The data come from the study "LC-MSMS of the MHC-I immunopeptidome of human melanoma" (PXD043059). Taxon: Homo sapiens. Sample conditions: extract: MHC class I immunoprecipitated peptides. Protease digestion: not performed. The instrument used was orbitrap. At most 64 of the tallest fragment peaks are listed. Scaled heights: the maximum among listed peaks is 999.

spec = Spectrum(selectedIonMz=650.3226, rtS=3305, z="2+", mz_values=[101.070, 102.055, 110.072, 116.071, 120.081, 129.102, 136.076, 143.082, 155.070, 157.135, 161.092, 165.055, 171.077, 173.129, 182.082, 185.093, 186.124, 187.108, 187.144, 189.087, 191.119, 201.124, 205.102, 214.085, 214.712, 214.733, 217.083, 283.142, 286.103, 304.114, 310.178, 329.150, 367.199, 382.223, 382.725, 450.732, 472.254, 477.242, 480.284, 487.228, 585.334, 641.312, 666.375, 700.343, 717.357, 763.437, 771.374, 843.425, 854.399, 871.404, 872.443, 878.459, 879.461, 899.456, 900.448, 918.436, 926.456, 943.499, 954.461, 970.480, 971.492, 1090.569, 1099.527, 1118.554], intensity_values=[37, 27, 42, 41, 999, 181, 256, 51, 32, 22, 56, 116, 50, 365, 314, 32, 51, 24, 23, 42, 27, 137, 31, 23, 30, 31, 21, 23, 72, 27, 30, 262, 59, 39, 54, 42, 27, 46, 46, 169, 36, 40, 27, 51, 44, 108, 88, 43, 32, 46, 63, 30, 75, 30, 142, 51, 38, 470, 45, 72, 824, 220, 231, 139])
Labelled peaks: Imm-F 120.081, b10 971.492, a10 943.499, a2 173.129, y1 182.082, y2 329.150, Imm-Y 136.076, y10 1099.527, a11 1090.569, b9 900.448, b11 1118.554, b2 201.124, y9 970.480, b10-H2O++ 477.242, y8 871.404, b10-NH3 954.461, b8 843.425, b9++ 450.732, parent-H2O++ 641.312, b5 585.334, Imm-E 102.055
Candidate: TVEVRGSNGAFY, firm
Monoisotopic mass: 1298.6255 Da
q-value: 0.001
Taxon: Homo sapiens
Observed mass: 1298.631 Da
Order not shown by the fragments: T1-V2, G6-N8